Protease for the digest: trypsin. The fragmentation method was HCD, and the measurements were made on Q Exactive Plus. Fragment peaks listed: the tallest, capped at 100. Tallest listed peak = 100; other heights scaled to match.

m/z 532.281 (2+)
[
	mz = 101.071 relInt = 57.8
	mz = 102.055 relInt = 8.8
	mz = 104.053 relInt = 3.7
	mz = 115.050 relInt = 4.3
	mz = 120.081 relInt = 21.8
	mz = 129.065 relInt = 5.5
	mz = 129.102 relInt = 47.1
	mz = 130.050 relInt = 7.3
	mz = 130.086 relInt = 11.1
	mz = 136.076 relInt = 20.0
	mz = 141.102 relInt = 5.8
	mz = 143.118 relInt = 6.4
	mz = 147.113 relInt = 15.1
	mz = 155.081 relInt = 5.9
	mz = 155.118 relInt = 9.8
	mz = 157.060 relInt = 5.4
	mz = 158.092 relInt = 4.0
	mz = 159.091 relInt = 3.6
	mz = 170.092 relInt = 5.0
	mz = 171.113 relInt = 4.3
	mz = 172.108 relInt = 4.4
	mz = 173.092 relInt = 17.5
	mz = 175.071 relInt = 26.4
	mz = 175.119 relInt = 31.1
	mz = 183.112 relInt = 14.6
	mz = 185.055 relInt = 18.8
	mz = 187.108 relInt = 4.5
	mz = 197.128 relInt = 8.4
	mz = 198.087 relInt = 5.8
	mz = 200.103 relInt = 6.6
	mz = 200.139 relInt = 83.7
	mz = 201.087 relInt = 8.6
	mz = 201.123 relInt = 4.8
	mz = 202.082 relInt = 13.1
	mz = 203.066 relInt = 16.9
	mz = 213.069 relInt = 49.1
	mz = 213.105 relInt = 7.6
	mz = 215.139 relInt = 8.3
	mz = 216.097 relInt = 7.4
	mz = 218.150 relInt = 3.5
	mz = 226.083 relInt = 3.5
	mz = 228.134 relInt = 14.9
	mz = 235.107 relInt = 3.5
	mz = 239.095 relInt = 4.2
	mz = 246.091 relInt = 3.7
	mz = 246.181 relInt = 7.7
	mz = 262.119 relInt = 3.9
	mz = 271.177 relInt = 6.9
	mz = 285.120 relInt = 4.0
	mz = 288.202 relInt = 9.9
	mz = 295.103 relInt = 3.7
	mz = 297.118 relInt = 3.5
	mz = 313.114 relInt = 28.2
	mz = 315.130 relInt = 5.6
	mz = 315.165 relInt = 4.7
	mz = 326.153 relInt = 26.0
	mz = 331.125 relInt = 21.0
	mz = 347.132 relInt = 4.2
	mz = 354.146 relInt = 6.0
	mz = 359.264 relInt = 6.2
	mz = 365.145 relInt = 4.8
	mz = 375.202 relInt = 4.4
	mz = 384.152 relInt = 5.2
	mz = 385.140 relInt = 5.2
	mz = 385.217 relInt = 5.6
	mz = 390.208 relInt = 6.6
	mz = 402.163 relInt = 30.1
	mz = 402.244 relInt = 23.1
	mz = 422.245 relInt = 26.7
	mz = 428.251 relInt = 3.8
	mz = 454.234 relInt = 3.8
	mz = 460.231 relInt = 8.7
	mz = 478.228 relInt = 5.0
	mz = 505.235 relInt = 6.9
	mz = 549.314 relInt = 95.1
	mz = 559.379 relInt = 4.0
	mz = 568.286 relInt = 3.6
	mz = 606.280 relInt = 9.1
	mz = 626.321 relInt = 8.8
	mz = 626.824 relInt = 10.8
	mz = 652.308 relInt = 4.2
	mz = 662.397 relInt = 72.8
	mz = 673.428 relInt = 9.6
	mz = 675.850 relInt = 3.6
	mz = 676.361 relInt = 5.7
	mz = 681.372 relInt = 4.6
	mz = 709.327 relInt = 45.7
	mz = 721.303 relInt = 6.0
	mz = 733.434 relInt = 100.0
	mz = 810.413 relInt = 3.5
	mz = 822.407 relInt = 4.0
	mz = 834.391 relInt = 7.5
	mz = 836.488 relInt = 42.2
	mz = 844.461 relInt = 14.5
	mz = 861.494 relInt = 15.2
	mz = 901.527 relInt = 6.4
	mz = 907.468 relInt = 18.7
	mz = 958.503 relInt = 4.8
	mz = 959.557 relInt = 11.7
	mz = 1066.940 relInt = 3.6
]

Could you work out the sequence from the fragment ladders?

The precursor m/z of 532.281 at charge 2+ translates to a neutral mass of 1062.547 Da.

y-ion ladder, read starting at the C-terminus, from H2O plus a proton (19.018):
y1 175.119: +156.101 = R
y2 288.202: +113.083 = L/I
y3 402.244: +114.042 = N
y4 549.314: +147.070 = F
y5 662.397: +113.083 = L/I
y6 733.434: +71.037 = A
y7 861.494: +128.060 = Q
From the last y ion up to MH+: 202.06 = maybe A + M, or D + S; order not shown

b ladder, starting at 1.007 for a proton, read from the N-terminus:
b2 203.066: +202.059 = maybe A + M, or D + S; order not shown
b3 331.125: +128.059 = Q
b4 402.163: +71.038 = A

These steps get as far as (202.059 Da)QALFNLR, leaving the gaps open. Read L as L or I.

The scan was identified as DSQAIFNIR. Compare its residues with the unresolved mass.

The gap of 202.059 is DS, calculated 202.059.
Total: 1062.546 Da calculated, 1062.547 Da from the precursor.

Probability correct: 99%
Ions assigned: 101.07 -> immonium Q | 120.08 -> immonium F | 158.09 -> y1-NH3 | 175.07 -> a2 | 175.12 -> y1 | 185.06 -> b2-H2O | 203.07 -> b2 | 271.18 -> y2-NH3 | 288.20 -> y2 | 313.11 -> b3-H2O | 331.13 -> b3 | 375.20 -> internal-IFN | 384.15 -> b4-H2O | 385.22 -> y3-NH3 | 402.16 -> b4 | 402.24 -> y3 | 549.31 -> y4 | 662.40 -> y5 | 733.43 -> y6 | 844.46 -> y7-NH3 | 861.49 -> y7